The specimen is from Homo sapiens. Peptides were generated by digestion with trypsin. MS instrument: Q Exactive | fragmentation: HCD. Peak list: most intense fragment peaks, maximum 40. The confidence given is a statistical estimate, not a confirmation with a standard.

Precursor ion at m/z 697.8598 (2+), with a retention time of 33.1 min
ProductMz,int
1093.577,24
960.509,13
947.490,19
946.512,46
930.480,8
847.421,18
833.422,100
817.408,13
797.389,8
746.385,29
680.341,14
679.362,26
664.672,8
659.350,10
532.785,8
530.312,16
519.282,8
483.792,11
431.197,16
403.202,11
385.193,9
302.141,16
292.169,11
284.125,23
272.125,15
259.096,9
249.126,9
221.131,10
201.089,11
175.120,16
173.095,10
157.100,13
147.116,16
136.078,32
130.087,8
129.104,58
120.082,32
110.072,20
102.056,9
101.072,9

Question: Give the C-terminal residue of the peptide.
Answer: Arginine [R].

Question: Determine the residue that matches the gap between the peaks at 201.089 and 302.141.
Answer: gap=101.052; residue=threonine (T); residue mass=101.048

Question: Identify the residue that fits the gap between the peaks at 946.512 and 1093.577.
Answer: The gap equals 147.065 and corresponds to phenylalanine (F), which has a residue mass of 147.068.

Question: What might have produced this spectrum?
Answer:
1. EATFLSSEAANVR | firm, 99%

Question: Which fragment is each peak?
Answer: y8 (833.422); y9 (946.512); imm F (120.082); y7 (746.385); y10 (1093.577); b3-18 (284.125); b4-18 (431.197); y5 (530.312); b3 (302.141); y1 (175.120); internal EAA (272.125); b2 (201.089); a2 (173.095); y6 (659.350); internal TF-28 (221.131); a1 (102.056); internal TF (249.126)

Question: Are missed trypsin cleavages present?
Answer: Missed sites: 0.

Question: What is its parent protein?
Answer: Tumor necrosis factor alpha-induced protein 2 (TNFAIP2, Q03169), residues 317 to 329.

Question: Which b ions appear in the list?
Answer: b2 and b3.